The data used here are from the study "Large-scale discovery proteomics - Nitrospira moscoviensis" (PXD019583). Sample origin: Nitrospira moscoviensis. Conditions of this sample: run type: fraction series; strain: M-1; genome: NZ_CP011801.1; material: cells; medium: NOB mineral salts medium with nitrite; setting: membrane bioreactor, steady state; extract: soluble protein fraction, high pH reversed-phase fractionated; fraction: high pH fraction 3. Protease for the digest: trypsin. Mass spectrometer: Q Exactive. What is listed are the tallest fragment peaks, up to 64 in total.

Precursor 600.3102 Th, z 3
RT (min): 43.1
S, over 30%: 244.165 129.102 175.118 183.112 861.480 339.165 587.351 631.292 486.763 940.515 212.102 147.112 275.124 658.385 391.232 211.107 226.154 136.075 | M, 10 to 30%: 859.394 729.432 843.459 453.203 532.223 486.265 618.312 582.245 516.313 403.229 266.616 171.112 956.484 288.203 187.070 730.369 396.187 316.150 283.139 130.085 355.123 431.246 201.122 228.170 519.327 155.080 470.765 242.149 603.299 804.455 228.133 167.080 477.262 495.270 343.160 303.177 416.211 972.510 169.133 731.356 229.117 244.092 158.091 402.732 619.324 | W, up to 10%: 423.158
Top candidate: HHEQVVEPNAAAILDR, 0.99
Theoretical neutral mass: 1797.9122 Da; Precursor error: -1.9 ppm; Share of listed intensity explained: 33%; Backbone bonds with an ion: 12 of 15; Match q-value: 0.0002
What each peak is: y1-NH3 158.09, y1 175.12, b4++ 266.62, b2 275.12, int PNA 283.14, b5++ 316.15, y3 403.23, y9++ 470.77, y4 516.31, b4 532.22, y5 587.35, a5 603.30, b5 631.29, y6 658.39, y7 729.43, b6 730.37, y8 843.46, b7 859.39, y9 940.52